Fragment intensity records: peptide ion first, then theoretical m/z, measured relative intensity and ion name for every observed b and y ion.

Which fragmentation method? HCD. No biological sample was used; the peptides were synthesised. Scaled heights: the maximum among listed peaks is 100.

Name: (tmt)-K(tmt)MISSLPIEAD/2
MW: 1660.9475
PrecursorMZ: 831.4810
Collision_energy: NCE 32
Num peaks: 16
134.045 8 y1
205.082 3 y2
334.124 4 y3
503.312 41 b5++
544.261 19 y5
559.854 100 b6++
587.428 4 b1
608.380 19 b7++
664.922 26 b8++
718.469 3 b2
729.444 29 b9++
764.962 6 b10++
918.585 3 b4
1005.617 11 b5
1118.701 18 b6
1328.838 2 b8

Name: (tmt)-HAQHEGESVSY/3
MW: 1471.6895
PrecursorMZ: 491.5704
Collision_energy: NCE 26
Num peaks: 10
182.081 66 y1
269.113 61 y2
416.717 22 b5++
445.228 13 b6++
509.749 73 b7++
553.265 100 b8++
566.325 5 b3
602.799 20 b9++
646.315 58 b10++
703.384 12 b4

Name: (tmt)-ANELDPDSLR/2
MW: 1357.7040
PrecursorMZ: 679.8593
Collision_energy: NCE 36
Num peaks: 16
175.119 13 y1
288.203 2 y2
301.207 7 b1
375.235 39 y3
415.250 5 b2
544.293 13 b3
587.315 100 y5
657.377 8 b4
702.342 1 y6
772.404 80 b5
815.426 2 y7
944.468 1 y8
984.484 9 b7
1058.511 3 y9
1071.516 3 b8
1184.600 1 b9

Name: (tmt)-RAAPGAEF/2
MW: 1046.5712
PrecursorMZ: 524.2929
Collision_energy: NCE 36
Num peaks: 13
166.086 68 y1
313.203 8 b4++
341.714 29 b5++
377.232 43 b6++
386.271 10 b1
441.753 100 b7++
457.308 10 b2
520.240 23 y5
528.346 24 b3
591.277 3 y6
682.420 32 b5
753.457 50 b6
882.500 33 b7

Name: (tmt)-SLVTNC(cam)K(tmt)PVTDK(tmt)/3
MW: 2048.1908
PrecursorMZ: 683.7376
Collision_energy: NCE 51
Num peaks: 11
317.202 100 b1
376.276 56 y1
430.286 74 b2
491.303 9 y2
529.355 36 b3
592.350 14 y3
630.402 12 b4
691.419 5 y4
744.445 12 b5
788.472 17 y5
904.476 5 b6

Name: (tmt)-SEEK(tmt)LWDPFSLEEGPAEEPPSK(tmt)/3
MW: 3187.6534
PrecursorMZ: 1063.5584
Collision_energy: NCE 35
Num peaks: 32
280.684 5 y3++
317.202 2 b1
329.210 9 y4++
376.276 19 y1
446.245 3 b2
463.308 7 y2
466.776 4 b4++
523.318 5 b5++
560.361 21 y3
575.287 4 b3
616.358 6 b6++
657.413 100 y4
673.871 88 b7++
722.398 3 b8++
786.456 9 y5
795.932 7 b9++
839.448 8 b10++
895.990 2 b11++
915.498 6 y6
932.545 7 b4
960.511 7 b12++
986.536 3 y7
1025.033 4 b13++
1045.629 9 b5
1053.543 4 b14++
1083.588 7 y8
1140.610 10 y9
1231.709 5 b6
1269.652 3 y10
1346.736 27 b7
1398.695 2 y11
1842.932 2 y15

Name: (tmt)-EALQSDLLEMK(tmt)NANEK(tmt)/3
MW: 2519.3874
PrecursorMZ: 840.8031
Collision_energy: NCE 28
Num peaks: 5
376.276 33 y1
646.873 33 y7++
824.479 100 y10++
858.984 33 b11++
873.452 33 b6

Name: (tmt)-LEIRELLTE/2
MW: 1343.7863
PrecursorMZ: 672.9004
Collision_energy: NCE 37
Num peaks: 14
148.060 20 y1
249.108 62 y2
343.254 44 b1
371.245 27 b4++
435.766 35 b5++
472.297 83 b2
492.308 38 b6++
548.850 23 b7++
585.381 73 b3
599.374 39 b8++
760.420 11 y6
873.504 100 y7
1002.547 44 y8
1096.693 12 b7

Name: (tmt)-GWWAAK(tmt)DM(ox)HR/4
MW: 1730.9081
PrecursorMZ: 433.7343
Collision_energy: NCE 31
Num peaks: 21
156.593 1 y2++
175.119 21 y1
230.110 3 y3++
287.192 22 b1
287.624 2 y4++
311.171 2 y5+++
312.178 8 y2
334.850 6 y6+++
358.529 6 y7+++
459.213 9 y3
466.253 26 y5++
473.271 63 b2
501.771 82 y6++
537.290 100 y7++
574.240 8 y4
579.845 2 b6++
630.329 8 y8++
637.358 8 b7++
659.350 42 b3
730.387 13 b4
801.424 2 b5

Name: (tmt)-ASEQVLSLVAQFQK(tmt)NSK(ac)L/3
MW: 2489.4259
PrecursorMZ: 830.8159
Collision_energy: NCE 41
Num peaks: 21
301.207 8 b1
302.207 12 y2
388.239 5 b2
389.239 3 y3
517.282 23 b3
645.341 100 b4
717.419 2 y10++
744.409 81 b5
857.493 25 b6
860.540 19 y5
944.525 35 b7
987.583 2 y15++
988.599 13 y6
994.583 2 b14++
1057.609 8 b8
1135.667 9 y7
1156.677 6 b9
1227.715 3 b10
1263.726 3 y8
1334.763 8 y9
1433.831 2 y10